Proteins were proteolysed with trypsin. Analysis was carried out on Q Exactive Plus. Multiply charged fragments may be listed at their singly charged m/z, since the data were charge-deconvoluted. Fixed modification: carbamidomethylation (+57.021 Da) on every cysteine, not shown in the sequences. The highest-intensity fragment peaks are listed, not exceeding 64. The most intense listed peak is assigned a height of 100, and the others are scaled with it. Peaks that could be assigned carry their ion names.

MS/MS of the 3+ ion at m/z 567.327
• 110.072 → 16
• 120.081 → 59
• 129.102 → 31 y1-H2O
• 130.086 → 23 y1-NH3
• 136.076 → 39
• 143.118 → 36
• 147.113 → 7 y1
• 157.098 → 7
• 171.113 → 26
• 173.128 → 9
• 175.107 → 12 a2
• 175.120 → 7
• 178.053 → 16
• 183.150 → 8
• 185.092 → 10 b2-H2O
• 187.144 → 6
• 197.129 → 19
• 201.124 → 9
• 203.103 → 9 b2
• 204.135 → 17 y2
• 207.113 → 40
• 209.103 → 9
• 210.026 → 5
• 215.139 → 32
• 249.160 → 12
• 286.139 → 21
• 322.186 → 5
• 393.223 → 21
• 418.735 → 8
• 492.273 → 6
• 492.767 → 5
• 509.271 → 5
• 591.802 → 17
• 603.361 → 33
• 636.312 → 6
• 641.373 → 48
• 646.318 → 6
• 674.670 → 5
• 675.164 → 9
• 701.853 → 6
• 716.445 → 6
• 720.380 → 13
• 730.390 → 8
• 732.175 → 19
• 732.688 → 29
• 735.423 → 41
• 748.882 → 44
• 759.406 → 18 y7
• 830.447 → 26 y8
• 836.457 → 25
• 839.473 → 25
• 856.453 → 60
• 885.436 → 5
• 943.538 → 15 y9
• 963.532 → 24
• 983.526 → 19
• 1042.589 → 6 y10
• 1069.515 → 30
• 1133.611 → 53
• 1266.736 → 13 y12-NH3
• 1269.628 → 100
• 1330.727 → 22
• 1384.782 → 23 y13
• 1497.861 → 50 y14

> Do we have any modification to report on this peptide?
No, there is none to report.

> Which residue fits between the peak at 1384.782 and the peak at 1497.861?
A difference of 113.079 is observed; it matches leucine or isoleucine (L/I), residue mass 113.084.

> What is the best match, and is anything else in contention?
TTLTLQVIAAAQREGK
Probability: 99%

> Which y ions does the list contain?
y1, y2, y7, y8, y9, y10, y13 and y14.

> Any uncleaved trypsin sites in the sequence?
1, located after R13.

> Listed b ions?
b2.

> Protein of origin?
Protein RecA (recA, P0A7G8), residues 74 to 89.